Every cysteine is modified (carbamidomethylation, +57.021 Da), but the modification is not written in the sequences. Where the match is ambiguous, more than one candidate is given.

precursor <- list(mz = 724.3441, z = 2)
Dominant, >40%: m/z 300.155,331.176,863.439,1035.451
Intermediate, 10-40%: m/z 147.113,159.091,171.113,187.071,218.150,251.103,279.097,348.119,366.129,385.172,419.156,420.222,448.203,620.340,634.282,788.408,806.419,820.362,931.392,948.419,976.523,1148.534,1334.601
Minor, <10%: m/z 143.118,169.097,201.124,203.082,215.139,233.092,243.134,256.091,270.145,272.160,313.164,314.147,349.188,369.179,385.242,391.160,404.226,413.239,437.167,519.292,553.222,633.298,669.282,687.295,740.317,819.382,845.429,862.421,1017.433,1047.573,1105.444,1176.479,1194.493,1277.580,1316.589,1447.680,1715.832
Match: LGELSQWWN(deam)DAK
Reliability: good
Modified residues: deamidation on N9 | Chemical formula: C66H94N16O21 | Monoisotopic mass: 1446.6779 Da | Precursor error: -3.0 ppm | Backbone bonds with an ion: 10 of 11 | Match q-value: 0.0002 | Protein: AMPK1_CBM domain-containing protein (CELE_F46H5.7, H2L049) | Protein positions: 387-398 | Precursor neutral mass: 1446.674 Da
Peak identities: 143.118 a2; 147.113 y1; 159.091 imm(W); 171.113 b2; 187.071 internal GE; 201.124 y2-17; 215.139 internal EL-28; 218.150 y2; 243.134 internal EL; 272.160 a3; 300.155 b3; 385.242 a4; 413.239 b4; 448.203 y4; 634.282 y5; 820.362 y6; 931.392 y7-17; 948.419 y7; 1017.433 y8-18; 1035.451 y8; 1148.534 y9; 1277.580 y10; 1316.589 y11-18; 1334.601 y11; 1447.680 precursor

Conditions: This one is from Caenorhabditis elegans. Conditions of this sample: material: whole worm lysate, RNA bait pulldown; time: gravid adult; medium: NGM plates with E. coli HB101. Proteolytic enzyme: trypsin. Mass spectrometer used: Q Exactive. Multiply charged fragments may be listed at their singly charged m/z, since the data were charge-deconvoluted.